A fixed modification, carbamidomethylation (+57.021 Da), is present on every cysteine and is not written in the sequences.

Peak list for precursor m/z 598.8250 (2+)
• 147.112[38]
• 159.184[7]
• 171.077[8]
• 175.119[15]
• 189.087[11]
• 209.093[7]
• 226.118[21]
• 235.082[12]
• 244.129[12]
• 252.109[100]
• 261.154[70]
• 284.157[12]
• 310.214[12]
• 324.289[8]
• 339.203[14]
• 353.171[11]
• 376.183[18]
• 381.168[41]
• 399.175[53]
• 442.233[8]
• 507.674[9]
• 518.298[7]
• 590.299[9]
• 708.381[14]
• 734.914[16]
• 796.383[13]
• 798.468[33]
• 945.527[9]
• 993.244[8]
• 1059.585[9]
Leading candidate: HNFPVLIDNK (confident)
Modifications: none
Elemental formula: C55H85N15O15
Precursor mass error: +0.4 ppm
Source protein: NADAR domain-containing protein (CELE_F40F8.11, Q0G828)
Protein positions: 242-251
Taxon: Caenorhabditis elegans
Neutral mass: 1195.635 Da
Order not fixed by the main ion series: P4-L6
Annotated peaks: b2 (252.109), y2 (261.154), b3 (399.175), b3-H2O (381.168), y1 (147.112), y7 (798.468), y3 (376.183), b6 (708.381), b2-NH3 (235.082), y2-NH3 (244.129), y9 (1059.585), y8 (945.527)

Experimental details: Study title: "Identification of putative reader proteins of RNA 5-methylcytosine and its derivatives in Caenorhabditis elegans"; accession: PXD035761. Material from Caenorhabditis elegans was analysed. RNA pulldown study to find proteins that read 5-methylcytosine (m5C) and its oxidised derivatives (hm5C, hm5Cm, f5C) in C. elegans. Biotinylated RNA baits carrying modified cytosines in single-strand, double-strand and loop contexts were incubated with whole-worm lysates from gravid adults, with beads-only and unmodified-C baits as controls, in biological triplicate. Sample details: material: whole worm lysate, RNA bait pulldown; time: gravid adult; medium: NGM plates with E. coli HB101. Cleavage enzyme: trypsin. Which instrument? Q Exactive. Fragment m/z values are singly charged equivalents where a charge could be assigned, and as recorded otherwise.